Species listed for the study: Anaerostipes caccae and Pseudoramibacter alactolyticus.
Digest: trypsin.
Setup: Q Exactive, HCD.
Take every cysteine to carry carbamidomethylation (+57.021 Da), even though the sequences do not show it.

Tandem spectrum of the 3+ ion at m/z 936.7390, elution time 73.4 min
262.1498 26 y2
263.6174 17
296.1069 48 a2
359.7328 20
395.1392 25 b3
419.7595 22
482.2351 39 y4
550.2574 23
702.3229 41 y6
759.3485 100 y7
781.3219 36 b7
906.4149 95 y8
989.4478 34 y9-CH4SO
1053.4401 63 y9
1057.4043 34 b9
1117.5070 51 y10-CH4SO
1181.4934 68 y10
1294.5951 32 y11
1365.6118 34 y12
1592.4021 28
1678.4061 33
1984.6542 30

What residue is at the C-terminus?
It is arginine (R).

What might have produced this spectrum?
CYASDIAM(ox)EVASEAIQM(ox)FGGYGYSR - 99%

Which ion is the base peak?
mz=759.3485; ion=y7; description=the last 7 residues (GGYGYSR), charge 1+

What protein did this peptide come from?
Acyl-CoA dehydrogenase, C-terminal domain protein (ANACAC_01346, B0MCQ4, Anaerostipes caccae), residues 319 to 343.

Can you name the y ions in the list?
y2, y4, y6, y7, y8, y9, y10, y11 and y12.